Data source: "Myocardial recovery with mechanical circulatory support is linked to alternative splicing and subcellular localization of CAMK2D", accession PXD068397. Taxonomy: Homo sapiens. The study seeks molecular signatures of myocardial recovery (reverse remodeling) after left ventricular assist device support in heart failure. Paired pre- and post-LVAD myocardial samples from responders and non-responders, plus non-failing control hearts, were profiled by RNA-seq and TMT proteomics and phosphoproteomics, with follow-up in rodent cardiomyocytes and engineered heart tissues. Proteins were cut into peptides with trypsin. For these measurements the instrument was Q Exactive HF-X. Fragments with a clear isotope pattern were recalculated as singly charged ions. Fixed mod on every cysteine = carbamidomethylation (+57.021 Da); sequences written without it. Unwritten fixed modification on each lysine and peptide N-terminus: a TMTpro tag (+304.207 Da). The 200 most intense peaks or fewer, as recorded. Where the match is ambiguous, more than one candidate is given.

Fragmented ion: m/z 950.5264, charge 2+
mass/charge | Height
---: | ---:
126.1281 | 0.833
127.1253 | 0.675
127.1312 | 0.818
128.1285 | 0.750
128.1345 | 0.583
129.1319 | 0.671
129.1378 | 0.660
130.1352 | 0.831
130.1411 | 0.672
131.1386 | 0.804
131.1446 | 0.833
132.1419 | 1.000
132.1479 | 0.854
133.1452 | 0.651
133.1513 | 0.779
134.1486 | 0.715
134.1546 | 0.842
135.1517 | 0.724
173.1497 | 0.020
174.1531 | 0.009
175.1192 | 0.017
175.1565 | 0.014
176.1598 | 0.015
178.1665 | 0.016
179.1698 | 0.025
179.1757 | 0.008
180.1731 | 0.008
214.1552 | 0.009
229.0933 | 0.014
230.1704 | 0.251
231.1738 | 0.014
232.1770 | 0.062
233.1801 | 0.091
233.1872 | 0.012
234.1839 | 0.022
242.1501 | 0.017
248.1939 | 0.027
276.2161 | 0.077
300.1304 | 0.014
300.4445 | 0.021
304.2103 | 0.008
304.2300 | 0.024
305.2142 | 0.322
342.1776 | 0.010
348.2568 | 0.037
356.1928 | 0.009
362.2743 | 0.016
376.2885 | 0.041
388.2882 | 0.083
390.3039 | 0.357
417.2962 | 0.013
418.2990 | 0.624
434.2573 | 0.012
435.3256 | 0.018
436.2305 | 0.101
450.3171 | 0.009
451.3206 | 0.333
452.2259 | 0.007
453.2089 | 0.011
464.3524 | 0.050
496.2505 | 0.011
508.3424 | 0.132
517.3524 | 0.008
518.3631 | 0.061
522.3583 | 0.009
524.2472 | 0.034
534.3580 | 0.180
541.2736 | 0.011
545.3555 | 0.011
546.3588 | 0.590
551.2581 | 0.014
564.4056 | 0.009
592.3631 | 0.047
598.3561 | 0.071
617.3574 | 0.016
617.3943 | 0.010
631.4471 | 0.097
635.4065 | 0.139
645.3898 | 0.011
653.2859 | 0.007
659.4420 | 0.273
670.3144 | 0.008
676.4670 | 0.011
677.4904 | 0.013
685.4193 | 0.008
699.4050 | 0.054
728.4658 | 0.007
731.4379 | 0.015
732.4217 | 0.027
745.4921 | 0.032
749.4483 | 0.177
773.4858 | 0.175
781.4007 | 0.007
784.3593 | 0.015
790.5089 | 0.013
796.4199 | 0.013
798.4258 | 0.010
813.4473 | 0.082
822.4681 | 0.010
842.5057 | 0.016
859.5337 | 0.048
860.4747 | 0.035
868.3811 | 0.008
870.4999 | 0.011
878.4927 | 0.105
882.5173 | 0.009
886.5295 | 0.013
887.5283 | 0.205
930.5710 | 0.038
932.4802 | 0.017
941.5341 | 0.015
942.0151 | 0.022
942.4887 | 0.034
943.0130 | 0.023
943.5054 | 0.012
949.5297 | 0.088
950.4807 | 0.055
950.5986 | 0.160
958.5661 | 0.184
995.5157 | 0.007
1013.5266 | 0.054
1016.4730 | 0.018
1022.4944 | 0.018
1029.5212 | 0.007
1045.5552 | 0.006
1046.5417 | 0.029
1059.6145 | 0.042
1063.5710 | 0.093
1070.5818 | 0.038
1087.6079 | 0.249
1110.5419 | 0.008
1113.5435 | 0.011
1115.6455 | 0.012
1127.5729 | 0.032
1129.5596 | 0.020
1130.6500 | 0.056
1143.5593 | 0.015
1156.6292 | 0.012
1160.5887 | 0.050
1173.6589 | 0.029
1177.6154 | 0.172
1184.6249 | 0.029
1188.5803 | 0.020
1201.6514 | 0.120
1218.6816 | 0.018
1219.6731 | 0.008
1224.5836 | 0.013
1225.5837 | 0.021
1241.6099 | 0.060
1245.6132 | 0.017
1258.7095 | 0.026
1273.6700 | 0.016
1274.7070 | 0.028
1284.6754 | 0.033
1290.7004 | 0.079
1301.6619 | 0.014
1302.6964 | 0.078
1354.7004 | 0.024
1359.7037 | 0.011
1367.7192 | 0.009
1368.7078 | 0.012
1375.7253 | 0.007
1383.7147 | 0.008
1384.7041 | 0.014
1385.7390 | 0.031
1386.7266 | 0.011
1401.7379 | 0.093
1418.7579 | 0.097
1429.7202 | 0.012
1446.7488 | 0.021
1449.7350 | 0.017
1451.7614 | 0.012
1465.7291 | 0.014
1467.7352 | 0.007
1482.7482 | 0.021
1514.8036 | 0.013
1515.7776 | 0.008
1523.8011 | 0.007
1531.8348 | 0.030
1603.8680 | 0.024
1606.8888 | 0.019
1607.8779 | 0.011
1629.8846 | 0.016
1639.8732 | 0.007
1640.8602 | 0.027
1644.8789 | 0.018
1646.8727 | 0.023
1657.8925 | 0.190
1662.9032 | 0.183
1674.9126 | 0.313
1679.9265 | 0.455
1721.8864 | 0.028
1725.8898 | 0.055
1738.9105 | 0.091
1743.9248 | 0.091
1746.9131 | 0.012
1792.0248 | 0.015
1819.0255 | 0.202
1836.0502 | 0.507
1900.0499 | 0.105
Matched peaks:
- reporter ion, 132.1419
- reporter ion, 132.1479
- reporter ion, 134.1546
- reporter ion, 131.1446
- reporter ion, 126.1281
- reporter ion, 130.1352
- reporter ion, 127.1312
- reporter ion, 131.1386
- reporter ion, 133.1513
- reporter ion, 128.1285
- reporter ion, 135.1517
- reporter ion, 134.1486
- reporter ion, 127.1253
- reporter ion, 130.1411
- reporter ion, 129.1319
- reporter ion, 129.1378
- reporter ion, 133.1452
- b1, 418.2990
- b2, 546.3588
- reporter ion, 128.1345
- a1, 390.3039
- y1, 451.3206
- cleaved tag, 305.2142
- b3, 659.4420
- b7, 1087.6079
- b5, 887.5283
- b6, 958.5661
- y2-CH4SO, 534.3580
- y4-CH4SO, 749.4483
- b4, 773.4858
- y8-CH4SO, 1177.6154
- y3-CH4SO, 635.4065
- b8, 1201.6514
- p, 1900.0499
- y5-CH4SO, 878.4927
- a3, 631.4471
- y10-CH4SO, 1418.7579
- y7-CH4SO, 1063.5710
- y6-CH4SO, 949.5297
- y4, 813.4473
- y9-CH4SO, 1290.7004
- b9, 1302.6964
- y2, 598.3561
- a2, 518.3631
- y8, 1241.6099
- y3, 699.4050
- y6, 1013.5266
- a5, 859.5337
- a7, 1059.6145
- a6, 930.5710
- b7-NH3, 1070.5818
- y5, 942.4887
- a4, 745.4921
- y7, 1127.5729
- b10-CH4SO, 1385.7390
- a8, 1173.6589
- b8-NH3, 1184.6249
- a9, 1274.7070
- y9, 1354.7004
- p-NH3++, 942.0151
- y10, 1482.7482
- int(QI), 242.1501
- b10, 1449.7350
- int(NN), 229.0933
- int(NNA), 300.1304
- y10-NH3, 1465.7291
- y8-NH3, 1224.5836
- y4-NH3, 796.4199
- b5-NH3, 870.4999
- int(INN), 342.1776
- int(QIN), 356.1928
- int(QI-CO), 214.1552
- y7-NH3, 1110.5419
- y6-H2O, 995.5157
Suggested sequence: IQINNAENTM[Oxidation]K (0.99)
Modified residues: oxidation on M10; Chemical formula: C68[13C]14H140N18[15N]4O26S; Precursor mass error: +0.1 ppm; Organism: Homo sapiens; Observed mass: 1899.038 Da